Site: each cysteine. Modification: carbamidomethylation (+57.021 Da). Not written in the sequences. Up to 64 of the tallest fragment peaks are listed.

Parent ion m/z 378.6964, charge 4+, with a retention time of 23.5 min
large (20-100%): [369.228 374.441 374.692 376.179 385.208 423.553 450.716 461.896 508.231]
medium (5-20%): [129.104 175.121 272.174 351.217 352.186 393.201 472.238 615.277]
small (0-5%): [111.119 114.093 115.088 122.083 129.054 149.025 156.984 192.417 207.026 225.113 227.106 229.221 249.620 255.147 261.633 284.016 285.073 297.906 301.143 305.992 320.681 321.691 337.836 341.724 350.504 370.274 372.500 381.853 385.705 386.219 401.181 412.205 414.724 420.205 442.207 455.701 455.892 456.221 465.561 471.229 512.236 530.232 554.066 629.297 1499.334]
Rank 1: KDDRVEERDPPR, 0.99
Modifications: none
Elemental formula: C61H102N22O23
Mass error: +5.1 ppm
Backbone bonds with an ion: 7 of 11
From protein: Eukaryotic translation initiation factor 3 subunit A (EIF3A, Q14152)
Organism: Homo sapiens
Neutral mass: 1510.756 Da
Explained peaks: 175.121 is y1 | 227.106 is b2-NH3 | 249.620 is b4-NH3²⁺ | 255.147 is y2-NH3 | 272.174 is y2 | 320.681 is y5²⁺ | 351.217 is y3-H2O | 369.228 is y3 | 374.441 is precursor-NH3⁴⁺ | 374.692 is precursor-NH3⁴⁺ isotope | 381.853 is b9³⁺ | 385.208 is y6²⁺ | 401.181 is internal-ERD | 423.553 is y10³⁺ | 461.896 is y11³⁺

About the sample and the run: The sample is from Homo sapiens. Enzyme: trypsin. Fragment ions were generated by HCD.